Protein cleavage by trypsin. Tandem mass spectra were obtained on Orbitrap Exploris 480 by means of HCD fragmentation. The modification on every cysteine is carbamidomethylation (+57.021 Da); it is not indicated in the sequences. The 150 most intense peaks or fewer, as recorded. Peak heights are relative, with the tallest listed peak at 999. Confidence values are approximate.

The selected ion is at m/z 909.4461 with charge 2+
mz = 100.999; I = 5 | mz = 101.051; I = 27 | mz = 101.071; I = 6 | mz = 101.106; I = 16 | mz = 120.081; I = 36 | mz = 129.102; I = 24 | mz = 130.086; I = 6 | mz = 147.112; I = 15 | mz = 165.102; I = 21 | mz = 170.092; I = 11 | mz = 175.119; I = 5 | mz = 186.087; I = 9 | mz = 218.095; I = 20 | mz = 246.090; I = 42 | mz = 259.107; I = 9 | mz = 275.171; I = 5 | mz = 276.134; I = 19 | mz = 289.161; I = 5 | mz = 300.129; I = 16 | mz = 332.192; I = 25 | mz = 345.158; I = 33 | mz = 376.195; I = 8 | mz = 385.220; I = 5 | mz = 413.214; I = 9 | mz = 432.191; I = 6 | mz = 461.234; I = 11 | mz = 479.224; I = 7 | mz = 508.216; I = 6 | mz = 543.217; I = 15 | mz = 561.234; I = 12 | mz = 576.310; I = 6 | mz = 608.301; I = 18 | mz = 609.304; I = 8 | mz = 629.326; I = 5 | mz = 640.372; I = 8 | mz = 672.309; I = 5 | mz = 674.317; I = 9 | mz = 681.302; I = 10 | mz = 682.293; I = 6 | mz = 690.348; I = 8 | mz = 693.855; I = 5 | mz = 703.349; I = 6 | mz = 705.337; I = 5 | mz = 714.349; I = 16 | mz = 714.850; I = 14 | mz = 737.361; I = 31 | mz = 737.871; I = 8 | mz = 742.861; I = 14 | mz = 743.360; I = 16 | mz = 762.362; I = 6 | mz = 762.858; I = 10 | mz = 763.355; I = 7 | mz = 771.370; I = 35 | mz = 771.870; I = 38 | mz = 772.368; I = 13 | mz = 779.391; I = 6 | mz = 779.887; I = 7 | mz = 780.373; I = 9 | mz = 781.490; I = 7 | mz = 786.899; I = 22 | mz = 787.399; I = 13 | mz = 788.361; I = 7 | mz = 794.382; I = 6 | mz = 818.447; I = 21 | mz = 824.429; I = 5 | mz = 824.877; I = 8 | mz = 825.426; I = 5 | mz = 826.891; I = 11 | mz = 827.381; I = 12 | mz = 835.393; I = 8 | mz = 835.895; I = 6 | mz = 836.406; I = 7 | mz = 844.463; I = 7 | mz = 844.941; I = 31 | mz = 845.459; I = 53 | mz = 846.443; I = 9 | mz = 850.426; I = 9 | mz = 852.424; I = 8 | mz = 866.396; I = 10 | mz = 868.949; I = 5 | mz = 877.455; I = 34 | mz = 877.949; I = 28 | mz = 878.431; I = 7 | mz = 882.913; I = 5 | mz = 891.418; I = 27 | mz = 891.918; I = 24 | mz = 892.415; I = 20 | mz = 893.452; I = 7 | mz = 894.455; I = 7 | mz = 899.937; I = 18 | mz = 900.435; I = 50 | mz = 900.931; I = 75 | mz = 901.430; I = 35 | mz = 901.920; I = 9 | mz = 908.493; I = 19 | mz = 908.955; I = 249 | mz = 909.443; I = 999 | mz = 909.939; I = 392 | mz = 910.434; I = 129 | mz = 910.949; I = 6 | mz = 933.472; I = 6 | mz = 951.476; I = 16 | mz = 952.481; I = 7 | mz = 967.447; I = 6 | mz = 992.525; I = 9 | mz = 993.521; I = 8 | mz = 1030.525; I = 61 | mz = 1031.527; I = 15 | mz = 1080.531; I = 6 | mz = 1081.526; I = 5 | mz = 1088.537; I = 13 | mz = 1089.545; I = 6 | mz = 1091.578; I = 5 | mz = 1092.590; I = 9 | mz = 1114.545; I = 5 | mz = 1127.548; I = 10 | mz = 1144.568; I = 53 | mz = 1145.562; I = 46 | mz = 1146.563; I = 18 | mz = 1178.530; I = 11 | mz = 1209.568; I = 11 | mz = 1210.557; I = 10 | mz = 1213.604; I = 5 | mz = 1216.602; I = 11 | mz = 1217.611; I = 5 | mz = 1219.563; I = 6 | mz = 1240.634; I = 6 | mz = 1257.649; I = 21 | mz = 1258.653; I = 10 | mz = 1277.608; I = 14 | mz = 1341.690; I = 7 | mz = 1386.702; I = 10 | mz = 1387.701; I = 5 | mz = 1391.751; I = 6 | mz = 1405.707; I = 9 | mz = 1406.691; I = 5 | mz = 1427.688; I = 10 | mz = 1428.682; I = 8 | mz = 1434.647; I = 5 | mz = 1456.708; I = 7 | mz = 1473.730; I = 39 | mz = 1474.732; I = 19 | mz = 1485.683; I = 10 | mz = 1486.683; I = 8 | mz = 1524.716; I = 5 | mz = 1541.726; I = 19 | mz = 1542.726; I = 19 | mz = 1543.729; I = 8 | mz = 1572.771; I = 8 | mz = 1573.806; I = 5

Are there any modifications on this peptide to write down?
No modification to report.

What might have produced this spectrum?
NMVSEINPDKNSLGSRG
Match probability: 99%
Other candidates: none found

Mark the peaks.
ion	m/z
prec 2+	909.443
prec 2+ 13C	909.939
prec 2+ 13C2	910.434
prec-NH3 2+	900.931
y(10)	1030.525
y(11)	1144.568
prec-H2O 2+	900.435
y(11) 13C	1145.562
b(2)	246.090
y(14)	1473.730
prec-NH3 2+ 13C	901.430
b(3)	345.158
y(14) 2+	737.361
y(15) 2+	786.899
y(12)	1257.649
y(8)	818.447
a(2)	218.095
y(14) 13C	1474.732
y(11) 13C2	1146.563
K immonium	101.106
b(5)-H2O	543.217
y(10) 13C	1031.527
y(15) 2+ 13C	787.399
b(5)	561.234
y(12) 13C	1258.653
y(13)	1386.702
y(11)-NH3	1127.548
b(6)	674.317
y(16) 2+	852.424
y(7)	690.348
y(4)	376.195
b(7)	788.361
y(14)-NH3	1456.708
y(9)	933.472
y(12)-NH3	1240.634
y(6)	576.310
b(4)	432.191
y(13) 13C	1387.701
y(12) 2+	629.326
y(13) 2+	693.855
Further peaks fit a co-eluting peptide: GAPEAGNKVVVIGGDNYR (2+), giving y(1) 175.119, y(7) 794.382, b(9) 824.429, y(8) 893.452, y(10) 1091.578